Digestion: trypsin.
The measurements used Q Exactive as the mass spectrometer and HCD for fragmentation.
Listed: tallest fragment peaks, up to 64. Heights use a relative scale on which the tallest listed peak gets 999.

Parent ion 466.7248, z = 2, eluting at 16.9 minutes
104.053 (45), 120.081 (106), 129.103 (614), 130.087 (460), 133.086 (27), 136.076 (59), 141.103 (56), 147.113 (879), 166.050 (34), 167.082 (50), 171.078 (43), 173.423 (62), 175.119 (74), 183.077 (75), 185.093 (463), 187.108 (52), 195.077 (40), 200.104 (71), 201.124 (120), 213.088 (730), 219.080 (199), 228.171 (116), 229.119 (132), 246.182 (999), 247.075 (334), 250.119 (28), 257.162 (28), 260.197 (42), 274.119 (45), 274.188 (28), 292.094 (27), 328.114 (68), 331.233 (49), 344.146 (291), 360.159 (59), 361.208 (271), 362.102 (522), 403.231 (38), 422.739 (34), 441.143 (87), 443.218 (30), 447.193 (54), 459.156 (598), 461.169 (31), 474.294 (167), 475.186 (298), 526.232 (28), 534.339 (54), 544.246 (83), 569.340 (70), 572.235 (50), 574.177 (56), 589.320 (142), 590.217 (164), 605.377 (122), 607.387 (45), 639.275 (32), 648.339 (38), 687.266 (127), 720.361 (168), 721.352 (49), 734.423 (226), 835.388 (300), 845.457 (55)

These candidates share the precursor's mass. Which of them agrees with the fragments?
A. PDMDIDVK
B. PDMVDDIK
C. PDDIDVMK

A, PDMDIDVK. Matched fragment ions of the b and y series: 11 for A, 6 for B and 5 for C.

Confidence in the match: high
Peak assignments: 104.053 is Imm-M, 129.103 is y1-H2O, 130.087 is y1-NH3, 147.113 is y1, 185.093 is a2, 195.077 is b2-H2O, 201.124 is internal DI-CO, 213.088 is b2, 219.080 is internal DM-CO, 228.171 is y2-H2O, 229.119 is internal DI, 246.182 is y2, 247.075 is internal DM, 344.146 is internal DID, 360.159 is internal MDI, 361.208 is y3, 362.102 is internal DMD, 441.143 is b4-H2O, 443.218 is internal DIDV, 459.156 is b4, 474.294 is y4, 475.186 is internal DMDI, 544.246 is a5, 572.235 is b5, 589.320 is y5, 687.266 is b6, 720.361 is y6, 835.388 is y7